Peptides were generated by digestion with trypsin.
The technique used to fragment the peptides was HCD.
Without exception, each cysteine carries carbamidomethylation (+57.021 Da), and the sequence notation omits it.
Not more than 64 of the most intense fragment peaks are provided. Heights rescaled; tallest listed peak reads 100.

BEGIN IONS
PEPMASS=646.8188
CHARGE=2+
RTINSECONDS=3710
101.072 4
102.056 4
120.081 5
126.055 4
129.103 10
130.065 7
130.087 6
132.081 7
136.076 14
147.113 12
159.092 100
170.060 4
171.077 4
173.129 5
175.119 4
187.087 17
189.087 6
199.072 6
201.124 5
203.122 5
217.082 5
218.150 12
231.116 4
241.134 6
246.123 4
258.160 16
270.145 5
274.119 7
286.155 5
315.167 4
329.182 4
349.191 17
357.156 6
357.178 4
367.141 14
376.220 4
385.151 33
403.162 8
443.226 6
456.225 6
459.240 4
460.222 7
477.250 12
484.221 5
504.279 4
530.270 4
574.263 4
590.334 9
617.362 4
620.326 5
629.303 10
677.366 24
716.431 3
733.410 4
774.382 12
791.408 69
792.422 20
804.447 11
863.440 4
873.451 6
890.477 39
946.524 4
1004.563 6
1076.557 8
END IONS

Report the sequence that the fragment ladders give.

Neutral mass 1291.623 Da (precursor m/z 646.8188, 2+).

y fragments, read from the C-terminus, starting with one water and one proton (19.018):
y1 147.113: +128.095 = K
y2 218.150: +71.037 = A
y3 349.191: +131.041 = M
y4 477.250: +128.059 = Q
y5 590.334: +113.084 = L/I
y6 677.366: +87.032 = S
y7 791.408: +114.042 = N
y8 890.477: +99.069 = V
y9 1076.557: +186.080 = W
Going from the last y ion to the whole peptide (MH+): 216.07 = a mass that would fit D + T, or E + S

b series from the N-terminal end, starting value H+ (1.007):
b2 217.082: +216.075 = a mass that would fit D + T, or E + S
b3 403.162: +186.080 = W

That gives [216.075 Da]WVNSLQMAK; these steps do not settle the rest. Leu and Ile weigh the same, so both are written L.

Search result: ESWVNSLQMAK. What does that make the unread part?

216.075: ES, 216.075 by calculation
Whole peptide: calculated 1291.623 Da, measured 1291.623.

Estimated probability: 99%
Peak annotations: 101.07 -> Imm-Q | 102.06 -> a1 | 129.10 -> y1-H2O | 130.09 -> y1-NH3 | 147.11 -> y1 | 159.09 -> Imm-W | 189.09 -> a2 | 199.07 -> b2-H2O | 201.12 -> y2-NH3 | 217.08 -> b2 | 218.15 -> y2 | 246.12 -> SW-CO internal | 258.16 -> WV-CO internal | 274.12 -> SW internal | 286.16 -> WV internal | 315.17 -> NSL internal | 329.18 -> SLQ internal | 349.19 -> y3 | 385.15 -> b3-H2O | 403.16 -> b3 | 443.23 -> NSLQ internal | 459.24 -> y4-H2O | 460.22 -> y4-NH3 | 477.25 -> y4 | 484.22 -> b4-H2O | 530.27 -> y9-NH3++ | 590.33 -> y5 | 677.37 -> y6 | 774.38 -> y7-NH3 | 791.41 -> y7 | 873.45 -> y8-NH3 | 890.48 -> y8 | 1076.56 -> y9